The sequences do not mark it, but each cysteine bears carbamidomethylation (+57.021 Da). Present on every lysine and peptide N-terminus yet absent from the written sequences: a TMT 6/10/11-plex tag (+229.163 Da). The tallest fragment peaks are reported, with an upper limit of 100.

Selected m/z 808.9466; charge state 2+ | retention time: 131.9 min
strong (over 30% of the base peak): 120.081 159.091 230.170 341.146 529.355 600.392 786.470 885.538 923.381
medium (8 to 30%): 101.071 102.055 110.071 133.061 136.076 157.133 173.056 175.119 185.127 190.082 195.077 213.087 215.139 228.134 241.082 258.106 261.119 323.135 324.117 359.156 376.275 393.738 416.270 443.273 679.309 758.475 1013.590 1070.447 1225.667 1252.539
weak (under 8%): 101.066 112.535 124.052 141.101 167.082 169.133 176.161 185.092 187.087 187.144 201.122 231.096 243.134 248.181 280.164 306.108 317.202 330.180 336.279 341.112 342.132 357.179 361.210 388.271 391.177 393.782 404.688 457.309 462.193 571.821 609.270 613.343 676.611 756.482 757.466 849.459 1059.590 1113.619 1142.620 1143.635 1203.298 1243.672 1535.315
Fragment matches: {"y1+": 133.06, "y2+": 190.08, "y3+": 261.12, "b1+": 317.20, "b2+": 416.27, "b3+": 529.36, "b4+": 600.39, "b5+": 786.47, "b6+": 885.54, "b7+": 1013.59, "y2-NH3+": 173.06, "y4-NH3+": 357.18, "b9-H2O+": 1225.67, "a2+": 388.27, "a5+": 758.48, "int LA-CO": 157.13, "int LA": 185.13, "int TI-CO": 187.14, "int ET-H2O": 213.09, "int TI": 215.14, "int VQ": 228.13, "int ET": 231.10, "int QE": 258.11, "int QET-H2O": 341.15, "int QET": 359.16, "Q immonium": 101.07, "E immonium": 102.06, "W immonium": 159.09, "cleaved tag": 230.17}
Best match: SVLAWVQETIAGN
Assignment confidence: 99%
Explained intensity: 59%; Bond coverage: 10 of 12; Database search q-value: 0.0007; Peptide ends: one end was not made by the enzyme; Stretches of unproven order: E8-I10

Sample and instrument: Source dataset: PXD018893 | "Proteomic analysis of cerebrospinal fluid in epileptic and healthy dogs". In terms of species, the sample is from Canis lupus familiaris. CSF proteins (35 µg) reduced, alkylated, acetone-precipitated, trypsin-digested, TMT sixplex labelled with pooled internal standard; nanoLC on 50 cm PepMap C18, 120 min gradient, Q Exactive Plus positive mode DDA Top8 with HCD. Experimental condition: material: cerebrospinal fluid. The protease used was trypsin. The mass spectrometer was Q Exactive Plus.